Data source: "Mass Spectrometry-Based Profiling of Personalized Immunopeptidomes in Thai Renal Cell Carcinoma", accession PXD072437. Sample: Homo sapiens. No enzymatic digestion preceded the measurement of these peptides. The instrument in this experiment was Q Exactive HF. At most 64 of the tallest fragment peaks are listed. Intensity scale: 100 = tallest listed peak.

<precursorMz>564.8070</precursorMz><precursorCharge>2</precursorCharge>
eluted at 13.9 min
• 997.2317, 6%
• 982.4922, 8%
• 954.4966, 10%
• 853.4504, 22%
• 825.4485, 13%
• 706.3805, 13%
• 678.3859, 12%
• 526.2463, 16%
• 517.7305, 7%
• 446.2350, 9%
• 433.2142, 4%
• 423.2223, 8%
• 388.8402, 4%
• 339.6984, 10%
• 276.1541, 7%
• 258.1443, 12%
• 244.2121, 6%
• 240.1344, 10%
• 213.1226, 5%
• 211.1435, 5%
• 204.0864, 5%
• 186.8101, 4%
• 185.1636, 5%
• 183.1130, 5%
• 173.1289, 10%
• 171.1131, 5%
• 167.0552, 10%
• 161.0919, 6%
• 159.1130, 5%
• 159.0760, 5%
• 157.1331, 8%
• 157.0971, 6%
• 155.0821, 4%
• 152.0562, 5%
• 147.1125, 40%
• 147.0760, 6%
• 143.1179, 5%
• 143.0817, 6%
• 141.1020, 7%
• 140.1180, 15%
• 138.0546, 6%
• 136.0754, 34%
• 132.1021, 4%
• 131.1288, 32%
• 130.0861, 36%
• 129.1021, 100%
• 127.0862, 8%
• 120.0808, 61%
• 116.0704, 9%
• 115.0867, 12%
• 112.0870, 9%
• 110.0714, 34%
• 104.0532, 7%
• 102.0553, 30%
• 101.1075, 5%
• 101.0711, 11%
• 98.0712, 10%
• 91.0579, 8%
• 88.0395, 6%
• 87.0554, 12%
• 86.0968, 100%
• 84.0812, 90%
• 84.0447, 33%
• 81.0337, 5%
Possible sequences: {"STTRFIFEK": "98%"}
PTMs: none
Molecular formula: C52H81N13O15
Error: +1.7 ppm
Matched intensity: 60%
Bonds covered: 4 of 8
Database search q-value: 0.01
Protein: Ankyrin repeat and LEM domain-containing protein 2 (ANKLE2, Q86XL3)
Position in protein: 96-104
Organism: Homo sapiens
Neutral mass: 1127.599 Da
Order not fixed by the main ion series: S1-R4, F5-I6
Ions assigned:
84.0447 immonium E-H2O
84.0812 immonium K-NH3
86.0968 immonium L/I
101.1075 immonium K
102.0553 immonium E
112.0870 immonium R-NH3
120.0808 immonium F
129.1021 y1-H2O
130.0861 y1-NH3
147.1125 y1
161.0919 a2
258.1443 y2-H2O
276.1541 y2
423.2223 y3
446.2350 b4
678.3859 a6
706.3805 b6
853.4504 b7
954.4966 a8
982.4922 b8